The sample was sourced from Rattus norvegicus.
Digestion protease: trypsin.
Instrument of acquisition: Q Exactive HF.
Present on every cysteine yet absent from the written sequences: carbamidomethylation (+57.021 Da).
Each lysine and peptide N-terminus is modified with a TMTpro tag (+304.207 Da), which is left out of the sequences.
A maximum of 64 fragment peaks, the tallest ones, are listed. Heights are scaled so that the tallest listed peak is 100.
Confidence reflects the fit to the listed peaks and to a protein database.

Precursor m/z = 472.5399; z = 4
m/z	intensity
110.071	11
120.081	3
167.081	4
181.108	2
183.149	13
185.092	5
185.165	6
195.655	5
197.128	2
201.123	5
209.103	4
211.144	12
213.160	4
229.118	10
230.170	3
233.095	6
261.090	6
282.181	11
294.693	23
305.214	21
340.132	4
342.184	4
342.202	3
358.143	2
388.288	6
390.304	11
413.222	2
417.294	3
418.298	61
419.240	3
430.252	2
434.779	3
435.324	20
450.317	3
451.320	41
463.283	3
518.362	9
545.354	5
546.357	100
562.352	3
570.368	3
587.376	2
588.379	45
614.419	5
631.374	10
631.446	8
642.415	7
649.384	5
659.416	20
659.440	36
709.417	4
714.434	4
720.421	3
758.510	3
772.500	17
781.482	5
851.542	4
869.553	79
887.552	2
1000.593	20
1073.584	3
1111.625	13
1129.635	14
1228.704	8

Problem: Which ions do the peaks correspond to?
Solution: imm H at 110.07 | int(AH-CO) at 181.11 | int(PL-CO) at 183.15 | int(LV-CO) at 185.17 | int(VE-CO) at 201.12 | int(AH) at 209.10 | int(PL) at 211.14 | int(LV) at 213.16 | int(VE) at 229.12 | int(EM-CO) at 233.10 | int(EM) at 261.09 | int(PLA) at 282.18 | y2++ at 294.69 | intact tag at 305.21 | int(EMP-H2O) at 340.13 | int(MPL) at 342.18 | int(LVE) at 342.20 | int(EMP) at 358.14 | a1 at 390.30 | int(MPLA) at 413.22 | b1 at 418.30 | int(PLAH) at 419.24 | y1 at 451.32 | a2 at 518.36 | b2 at 546.36 | y2-H2O at 570.37 | y2 at 588.38 | a3 at 631.45 | b3-NH3 at 642.42 | y3 at 659.42 | b3 at 659.44 | b4 at 758.51 | y4 at 772.50 | y5 at 869.55 | b5 at 887.55 | y6 at 1000.59 | y7-H2O at 1111.63 | y7 at 1129.64 | y8 at 1228.70

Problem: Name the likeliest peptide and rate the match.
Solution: LQLVEMPLAHK (confidence 99%)

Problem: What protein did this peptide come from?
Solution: Serpin H1 (Serpinh1, P29457), residues 252 to 262.

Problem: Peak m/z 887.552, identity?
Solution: The peak at m/z 887.552 belongs to b5, i.e. the first 5 residues (LQLVE), charge 1+.

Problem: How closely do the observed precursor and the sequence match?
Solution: The mass error is -0.2 ppm, as the calculated m/z is 472.5400.

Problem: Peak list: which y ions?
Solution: y1, y2, y3, y4, y5, y6, y7 and y8.